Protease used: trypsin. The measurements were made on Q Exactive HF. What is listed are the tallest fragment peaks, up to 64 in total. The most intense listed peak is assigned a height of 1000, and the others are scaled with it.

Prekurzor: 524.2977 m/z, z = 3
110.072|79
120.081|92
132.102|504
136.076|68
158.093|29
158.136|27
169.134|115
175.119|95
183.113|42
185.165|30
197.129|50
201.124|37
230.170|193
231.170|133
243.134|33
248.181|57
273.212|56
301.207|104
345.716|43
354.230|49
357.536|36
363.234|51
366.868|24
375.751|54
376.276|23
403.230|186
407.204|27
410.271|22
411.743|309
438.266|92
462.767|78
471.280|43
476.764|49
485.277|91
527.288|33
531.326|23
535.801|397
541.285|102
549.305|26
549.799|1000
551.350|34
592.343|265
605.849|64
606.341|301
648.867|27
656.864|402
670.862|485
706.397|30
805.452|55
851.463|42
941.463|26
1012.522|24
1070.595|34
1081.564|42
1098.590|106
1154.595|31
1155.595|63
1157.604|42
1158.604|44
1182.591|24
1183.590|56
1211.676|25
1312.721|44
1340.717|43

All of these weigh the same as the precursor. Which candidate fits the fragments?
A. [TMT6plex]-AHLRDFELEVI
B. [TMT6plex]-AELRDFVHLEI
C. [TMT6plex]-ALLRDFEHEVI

The peptide is [TMT6plex]-AHLRDFELEVI (A).

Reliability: high
Peaks accounted for:
m/z 110.072: H immonium
m/z 120.081: F immonium
m/z 132.102: y1
m/z 230.170: cleaved tag
m/z 231.170: y2
m/z 243.134: EL internal
m/z 273.212: a1
m/z 301.207: b1
m/z 345.716: b4-NH3^2
m/z 354.230: b4^2
m/z 403.230: b5-NH3^2
m/z 410.271: a2
m/z 411.743: b5^2
m/z 438.266: b2
m/z 476.764: b6-NH3^2
m/z 485.277: b6^2
m/z 541.285: b7-NH3^2
m/z 549.799: b7^2
m/z 551.350: b3
m/z 606.341: b8^2
m/z 670.862: b9^2
m/z 805.452: b5-NH3
m/z 1070.595: a7
m/z 1081.564: b7-NH3
m/z 1098.590: b7
m/z 1211.676: b8
m/z 1312.721: a9
m/z 1340.717: b9